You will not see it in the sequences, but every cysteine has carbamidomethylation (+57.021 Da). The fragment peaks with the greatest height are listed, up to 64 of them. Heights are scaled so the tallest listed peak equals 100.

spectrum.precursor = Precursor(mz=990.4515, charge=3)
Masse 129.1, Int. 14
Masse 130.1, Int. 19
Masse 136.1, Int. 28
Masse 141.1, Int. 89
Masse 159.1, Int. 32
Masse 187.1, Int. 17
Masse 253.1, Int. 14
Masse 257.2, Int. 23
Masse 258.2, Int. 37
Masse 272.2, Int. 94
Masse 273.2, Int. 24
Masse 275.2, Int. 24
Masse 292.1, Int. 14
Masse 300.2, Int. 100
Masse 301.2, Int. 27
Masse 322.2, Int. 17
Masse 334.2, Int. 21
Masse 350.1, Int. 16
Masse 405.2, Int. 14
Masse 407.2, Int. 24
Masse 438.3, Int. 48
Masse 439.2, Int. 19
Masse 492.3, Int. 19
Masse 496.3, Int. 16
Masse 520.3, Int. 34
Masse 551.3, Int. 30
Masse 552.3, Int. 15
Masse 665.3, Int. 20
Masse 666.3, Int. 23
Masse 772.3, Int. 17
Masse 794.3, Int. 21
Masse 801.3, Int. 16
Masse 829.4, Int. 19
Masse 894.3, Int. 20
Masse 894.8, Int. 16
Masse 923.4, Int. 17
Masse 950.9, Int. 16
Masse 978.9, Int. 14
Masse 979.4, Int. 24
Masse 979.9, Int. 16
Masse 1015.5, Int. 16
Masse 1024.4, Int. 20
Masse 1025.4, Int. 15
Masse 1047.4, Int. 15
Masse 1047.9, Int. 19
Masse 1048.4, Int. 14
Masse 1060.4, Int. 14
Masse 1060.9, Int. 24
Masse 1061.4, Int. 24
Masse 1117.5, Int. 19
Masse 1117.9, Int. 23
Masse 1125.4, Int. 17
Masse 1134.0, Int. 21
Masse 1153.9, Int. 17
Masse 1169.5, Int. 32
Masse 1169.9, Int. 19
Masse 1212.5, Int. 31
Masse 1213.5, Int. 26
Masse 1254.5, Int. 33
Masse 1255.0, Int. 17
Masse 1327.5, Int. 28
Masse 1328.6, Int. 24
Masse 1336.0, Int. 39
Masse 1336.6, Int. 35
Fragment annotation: y2 = 275.2, y3 = 438.3, y4 = 551.3, y5 = 665.3, y6 = 794.3, y7 = 923.4, y8 = 1024.4, y10 = 1212.5, y11 = 1327.5, y16++ = 979.4, y17++ = 1047.9, y19++ = 1134.0, y20++ = 1169.5, y22++ = 1254.5, y23++ = 1336.0, b2 = 300.2, b4 = 520.3, y1-H2O = 129.1, y1-NH3 = 130.1, y2-H2O = 257.2, y2-NH3 = 258.2, a2 = 272.2, a4 = 492.3, Imm-Y = 136.1, Imm-W = 159.1, y3 isotope = 439.2, y4 isotope = 552.3, y8 isotope = 1025.4, y10 isotope = 1213.5, y11 isotope = 1328.6
Proposed peptide: IWYGIATAHDFETHDGMTEENLYQK
Chance of being right: 99%
PTMs: none | Monoisotopic mass: 2968.3338 Da | Explained intensity: 56% | Bonds covered: 16 of 24 | Organism: Trichodesmium erythraeum

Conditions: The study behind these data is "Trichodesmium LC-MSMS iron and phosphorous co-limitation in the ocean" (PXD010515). Biological source: Trichodesmium erythraeum IMS101. The sample: strain: IMS101. The peptides result from digestion with trypsin. Source instrument: Orbitrap Fusion. Low-resolution MS/MS; allow 0.5 m/z on fragment masses.